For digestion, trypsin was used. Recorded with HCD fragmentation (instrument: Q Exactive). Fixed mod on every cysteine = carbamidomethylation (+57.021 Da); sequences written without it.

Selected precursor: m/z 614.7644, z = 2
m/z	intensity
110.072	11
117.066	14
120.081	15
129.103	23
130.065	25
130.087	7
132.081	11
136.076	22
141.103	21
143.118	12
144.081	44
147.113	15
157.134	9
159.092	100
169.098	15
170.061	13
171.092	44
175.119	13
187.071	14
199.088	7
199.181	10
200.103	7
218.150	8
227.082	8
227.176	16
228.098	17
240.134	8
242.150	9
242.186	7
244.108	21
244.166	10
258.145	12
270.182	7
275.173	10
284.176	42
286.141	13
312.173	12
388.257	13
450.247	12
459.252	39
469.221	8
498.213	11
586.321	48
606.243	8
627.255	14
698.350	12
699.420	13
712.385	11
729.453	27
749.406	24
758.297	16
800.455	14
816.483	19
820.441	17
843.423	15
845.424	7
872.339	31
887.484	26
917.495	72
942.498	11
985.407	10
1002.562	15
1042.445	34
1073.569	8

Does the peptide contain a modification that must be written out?
The answer is no.

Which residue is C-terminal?
Arginine (R).

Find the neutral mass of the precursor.
1227.514 Da, i.e. (m/z − 1.00728) × 2.

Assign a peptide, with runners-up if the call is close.
WGLNMEYCR
How sure: 99%

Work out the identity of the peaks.
- y1, 175.119
- y3, 498.213
- y4, 627.255
- y5, 758.297
- y6, 872.339
- y8, 1042.445
- b2, 244.108
- imm. Y, 136.076
- imm. W, 159.092

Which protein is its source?
52 kDa repressor of the inhibitor of the protein kinase (THAP12, O43422, Homo sapiens), residues 318 to 326; the same sequence is also encoded elsewhere (other genes: 9).

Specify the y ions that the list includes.
y1, y3, y4, y5, y6 and y8.

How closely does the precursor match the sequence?
Calculated m/z: 614.7655; error: -1.8 ppm.